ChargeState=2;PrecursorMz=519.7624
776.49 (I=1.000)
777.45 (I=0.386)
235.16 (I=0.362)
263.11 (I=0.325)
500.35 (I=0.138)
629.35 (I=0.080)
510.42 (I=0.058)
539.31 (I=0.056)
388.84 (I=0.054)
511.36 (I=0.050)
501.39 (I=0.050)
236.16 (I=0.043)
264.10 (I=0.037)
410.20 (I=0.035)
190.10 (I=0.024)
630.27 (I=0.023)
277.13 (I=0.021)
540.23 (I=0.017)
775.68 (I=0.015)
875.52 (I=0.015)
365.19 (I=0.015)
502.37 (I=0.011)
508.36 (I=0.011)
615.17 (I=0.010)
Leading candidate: YVFEPNAAK
Probability: 99%
PTMs: none; Explained intensity: 89%; Cleavages seen: 3 of 8; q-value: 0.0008; Taxon: Chlamydomonas reinhardtii; Order taken from the database: Y1-V2, P5-K9
What each peak is: y7 = 776.49, y7 iso1 = 777.45, a2 = 235.16, b2 = 263.11, y5 = 500.35, y6 = 629.35, b4 = 539.31, y7++ = 388.84, y5 iso1 = 501.39, b3 = 410.20, y6 iso1 = 630.27, b4 iso1 = 540.23

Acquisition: Sample origin: Chlamydomonas reinhardtii. The sample: run type: fraction series; strain: UTEX 2337 (cell wall-less); material: whole cells; extract: nuclear extract (CelLytic PN kit); method: size exclusion fractionation (BioSep-SEC-s4000), Orbitrap Fusion; fraction: 34. Protein digestion was performed with trypsin. Low-resolution MS/MS; allow 0.5 m/z on fragment masses.